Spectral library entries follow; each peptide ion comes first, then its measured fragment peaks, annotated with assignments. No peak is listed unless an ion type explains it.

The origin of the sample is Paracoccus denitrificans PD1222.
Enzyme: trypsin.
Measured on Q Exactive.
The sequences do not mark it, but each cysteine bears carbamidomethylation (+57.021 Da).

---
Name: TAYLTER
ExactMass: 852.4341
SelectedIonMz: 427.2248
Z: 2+
mass_to_charge: [752.396, 681.357, 664.333, 518.294, 501.269, 500.285, 405.210, 388.183, 336.156, 304.162, 287.136, 277.154, 249.160, 235.108, 231.097, 207.113, 203.103, 175.119, 173.092, 158.093, 145.097, 136.076, 112.087, 102.055, 86.097, 84.045, 74.061]
h: [8, 53, 2, 35, 2, 1, 27, 4, 4, 3, 3, 5, 11, 2, 4, 5, 5, 24, 42, 3, 100, 66, 3, 4, 16, 8, 31]
assignment: ["y6", "y5", "y5-NH3", "y4", "y4-NH3", "y4-H2O", "y3", "y3-NH3", "b3", "y2", "y2-NH3", "internal YL", "internal YL-CO", "internal AY", "internal TE", "internal AY-CO", "internal TE-CO", "y1", "b2", "y1-NH3", "a2", "immonium Y", "immonium R-NH3", "immonium E", "immonium L/I", "immonium E-H2O", "a1"]
Confidence in the match: 0.99

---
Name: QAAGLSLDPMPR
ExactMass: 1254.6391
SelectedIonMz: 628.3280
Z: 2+
mass_to_charge: [1056.547, 985.512, 815.410, 738.379, 619.321, 615.293, 500.266, 311.135, 272.172, 271.141, 255.144, 254.114, 242.150, 201.124, 200.103, 182.093, 175.119, 172.108, 158.092, 129.066, 104.053, 101.072]
h: [18, 12, 24, 15, 10, 5, 100, 21, 19, 8, 9, 16, 9, 5, 17, 11, 49, 16, 13, 8, 18, 23]
assignment: ["y10", "y9", "y7", "b8-H2O", "p-H2O^2", "y5", "y4", "b4-NH3", "y2", "b3", "y2-NH3", "b3-NH3", "internal AGL", "internal LS", "b2", "b2-H2O", "y1", "a2", "y1-NH3", "internal AG", "immonium M", "a1"]
Confidence in the match: 0.99